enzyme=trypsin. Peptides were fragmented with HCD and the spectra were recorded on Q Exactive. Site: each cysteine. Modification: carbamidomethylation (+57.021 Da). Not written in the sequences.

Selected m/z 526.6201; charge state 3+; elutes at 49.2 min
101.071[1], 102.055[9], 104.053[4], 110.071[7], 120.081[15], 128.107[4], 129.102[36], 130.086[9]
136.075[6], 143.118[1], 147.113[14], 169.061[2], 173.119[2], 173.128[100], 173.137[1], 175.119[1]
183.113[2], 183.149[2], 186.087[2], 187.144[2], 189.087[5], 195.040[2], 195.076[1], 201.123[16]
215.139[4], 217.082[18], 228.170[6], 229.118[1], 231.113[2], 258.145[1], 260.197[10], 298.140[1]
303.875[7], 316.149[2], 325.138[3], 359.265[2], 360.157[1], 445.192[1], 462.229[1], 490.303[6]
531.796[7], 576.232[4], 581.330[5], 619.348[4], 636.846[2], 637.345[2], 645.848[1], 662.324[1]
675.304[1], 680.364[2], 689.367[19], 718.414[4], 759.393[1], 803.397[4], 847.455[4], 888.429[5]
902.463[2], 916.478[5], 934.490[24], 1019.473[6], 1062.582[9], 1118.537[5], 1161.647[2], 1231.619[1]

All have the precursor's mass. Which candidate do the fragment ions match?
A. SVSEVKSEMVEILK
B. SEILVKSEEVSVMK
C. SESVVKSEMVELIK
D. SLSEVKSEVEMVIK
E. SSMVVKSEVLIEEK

D = SLSEVKSEVEMVIK. Count of matched b and y ions: 3 for A, 2 for B, 4 for C, 15 for D and 1 for E.

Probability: 0.99
Fragment matches: E immonium (102.055), M immonium (104.053), y1-H2O (129.102), y1-NH3 (130.086), y1 (147.113), a2 (173.128), b2-H2O (183.113), int(SE-CO) (189.087), b2 (201.123), int(SE) (217.082), int(VK) (228.170), int(EV) (229.118), y2 (260.197), int(SEV-H2O) (298.140), int(SEV) (316.149), y3 (359.265), int(VEM) (360.157), int(SEVE) (445.192), y4 (490.303), y9++ (531.796), y10++ (581.330), y5 (619.348), y11-H2O++ (636.846), y11-H2O++ iso1 (637.345), y11++ (645.848), y12-H2O++ (680.364), y12++ (689.367), y6 (718.414), y7 (847.455), y8-H2O (916.478), y8 (934.490), y9 (1062.582), y10 (1161.647)